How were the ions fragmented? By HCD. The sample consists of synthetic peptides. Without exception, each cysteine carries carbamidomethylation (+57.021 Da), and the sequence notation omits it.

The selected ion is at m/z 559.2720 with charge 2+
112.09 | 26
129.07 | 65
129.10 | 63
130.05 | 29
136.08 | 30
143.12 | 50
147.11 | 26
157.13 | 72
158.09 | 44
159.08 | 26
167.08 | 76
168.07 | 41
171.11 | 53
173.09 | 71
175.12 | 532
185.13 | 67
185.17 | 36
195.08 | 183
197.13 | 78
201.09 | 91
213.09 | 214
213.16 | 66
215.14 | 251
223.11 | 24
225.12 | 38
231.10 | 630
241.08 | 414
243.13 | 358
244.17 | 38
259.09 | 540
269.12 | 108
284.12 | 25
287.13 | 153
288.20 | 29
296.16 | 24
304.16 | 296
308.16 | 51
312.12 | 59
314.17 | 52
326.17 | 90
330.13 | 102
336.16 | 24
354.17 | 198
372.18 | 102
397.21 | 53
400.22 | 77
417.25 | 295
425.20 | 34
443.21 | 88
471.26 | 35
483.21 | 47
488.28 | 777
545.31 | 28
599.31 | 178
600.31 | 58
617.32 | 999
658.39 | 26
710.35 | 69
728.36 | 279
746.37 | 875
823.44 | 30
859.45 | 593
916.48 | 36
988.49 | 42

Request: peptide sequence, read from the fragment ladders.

The precursor m/z of 559.2720 at charge 2+ translates to a neutral mass of 1116.529 Da.

y ions: C-terminus first, starting mass water plus a proton (19.018):
y1 175.12: +156.10 = R
y2 304.16: +129.04 = E
y3 417.25: +113.09 = L/I
y4 488.28: +71.03 = A
y5 617.32: +129.04 = E
y6 746.37: +129.05 = E
y7 859.45: +113.08 = L/I
y8 988.49: +129.04 = E
Last y ion to whole peptide (MH+): 129.05 = E

b series, N-terminal residue first, counted from a proton (1.007):
b2 259.09: +258.08 = possibly E + E
b3 372.18: +113.09 = L/I

This spectrum was matched to EELEEAIER, which has a computed mass of 1116.530 Da. The steps do not tell L from I, so the letters chosen there are not shown by the ladders.

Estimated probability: 0.99
Peak assignments:
175.12  y1
304.16  y2
417.25  y3
488.28  y4
617.32  y5
746.37  y6
859.45  y7
988.49  y8
259.09  b2
372.18  b3
158.09  y1-NH3
287.13  y2-NH3
400.22  y3-NH3
471.26  y4-NH3
599.31  y5-H2O
728.36  y6-H2O
241.08  b2-H2O
354.17  b3-H2O
483.21  b4-H2O
231.10  a2
157.13  int. AI-CO
173.09  int. EA-CO
185.13  int. AI
201.09  int. EA
215.14  int. EL-CO
225.12  int. EL-H2O
243.13  int. EL
296.16  int. EAI-H2O
312.12  int. EEA-H2O
314.17  int. EAI
330.13  int. EEA
443.21  int. LEEA
112.09  imm. R-NH3